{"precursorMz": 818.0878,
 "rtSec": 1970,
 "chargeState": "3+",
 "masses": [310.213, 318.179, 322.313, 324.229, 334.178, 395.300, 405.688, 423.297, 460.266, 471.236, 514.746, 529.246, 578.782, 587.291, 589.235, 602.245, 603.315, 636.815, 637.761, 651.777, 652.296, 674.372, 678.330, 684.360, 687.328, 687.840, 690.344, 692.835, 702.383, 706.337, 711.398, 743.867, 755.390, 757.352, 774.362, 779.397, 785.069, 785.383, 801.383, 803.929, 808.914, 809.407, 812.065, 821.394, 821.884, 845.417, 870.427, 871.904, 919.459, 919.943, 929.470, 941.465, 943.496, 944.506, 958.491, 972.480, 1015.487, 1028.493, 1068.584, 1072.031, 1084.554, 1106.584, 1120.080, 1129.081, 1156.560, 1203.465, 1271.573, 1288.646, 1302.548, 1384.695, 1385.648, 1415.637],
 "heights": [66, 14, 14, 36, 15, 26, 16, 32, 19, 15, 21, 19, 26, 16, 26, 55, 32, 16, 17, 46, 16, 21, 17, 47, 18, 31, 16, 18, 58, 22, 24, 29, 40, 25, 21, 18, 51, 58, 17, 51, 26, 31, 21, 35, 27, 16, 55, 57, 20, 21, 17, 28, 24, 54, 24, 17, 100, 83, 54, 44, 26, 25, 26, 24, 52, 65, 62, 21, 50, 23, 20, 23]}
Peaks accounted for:
* 1015.487 = y20++
* 1028.493 = y9+
* 310.213 = b3+
* 1271.573 = y12+
* 871.904 = y17++
* 870.427 = y7+
* 1068.584 = b11+
* 1156.560 = y11+
* 785.069 = y23+++
* 684.360 = y5+
* 1072.031 = y21++
* 755.390 = y6+
* 324.229 = PLI internal
* 821.394 = y16++
* 423.297 = b4+
* 941.465 = y8+
* 578.782 = y11++
* 395.300 = a4+
* 757.352 = y14++
* 514.746 = y9++
* 919.943 = y18-NH3++
* 919.459 = y18-H2O++
* 460.266 = y3+
* 692.835 = y13++
* 471.236 = y8++
Leading candidate: VPLISSITGAEIDGASADASHWVR, probability 99%
Modified residues: none
Elemental formula: C107H170N30O36
Theoretical neutral mass: 2451.2394 Da
Precursor error: +0.9 ppm
Matched intensity: 45%
Cleavages seen: 15 of 23
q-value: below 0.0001

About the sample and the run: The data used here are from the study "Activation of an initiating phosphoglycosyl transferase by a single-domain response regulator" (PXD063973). The origin of the sample is Myxococcus xanthus DK 1622. Sample details: strain: DK1622 background; material: cells. Digestion enzyme: trypsin. Acquired on Orbitrap Exploris 480 with HCD.